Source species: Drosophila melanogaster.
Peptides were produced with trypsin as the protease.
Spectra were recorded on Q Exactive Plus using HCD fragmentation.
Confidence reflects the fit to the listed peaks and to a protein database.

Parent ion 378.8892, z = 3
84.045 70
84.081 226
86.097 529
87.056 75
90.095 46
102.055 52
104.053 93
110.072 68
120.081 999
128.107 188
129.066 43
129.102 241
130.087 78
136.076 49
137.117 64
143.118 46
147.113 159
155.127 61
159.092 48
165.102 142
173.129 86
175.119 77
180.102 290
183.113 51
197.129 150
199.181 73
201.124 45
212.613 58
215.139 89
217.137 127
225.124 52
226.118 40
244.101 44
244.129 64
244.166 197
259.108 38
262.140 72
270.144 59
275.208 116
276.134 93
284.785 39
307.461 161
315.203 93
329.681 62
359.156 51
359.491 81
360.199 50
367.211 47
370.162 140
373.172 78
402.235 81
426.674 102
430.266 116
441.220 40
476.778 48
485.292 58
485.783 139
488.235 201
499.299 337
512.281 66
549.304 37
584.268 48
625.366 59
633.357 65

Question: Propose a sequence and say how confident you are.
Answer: FQLIDKDKK
Assignment confidence: firm

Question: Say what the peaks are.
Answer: 120.081 [immonium F], 86.097 [immonium L/I], 129.102 [y1-H2O], 84.081 [immonium K-NH3], 147.113 [y1], 485.783 [y8-NH3++], 430.266 [y7++], 275.208 [y2], 276.134 [b2], 130.087 [y1-NH3], 84.045 [immonium Q-NH3], 633.357 [y5], 485.292 [y8-H2O++], 359.156 [internal-DKD], 259.108 [b2-NH3]
Probable co-eluting peptide: KDEPNFSAPK, 3+, precursor 378.19. Ions: 244.129 [b2], 244.166 [y2], 315.203 [y3], 373.172 [b3], 402.235 [y4], 549.304 [y5], 584.268 [b5]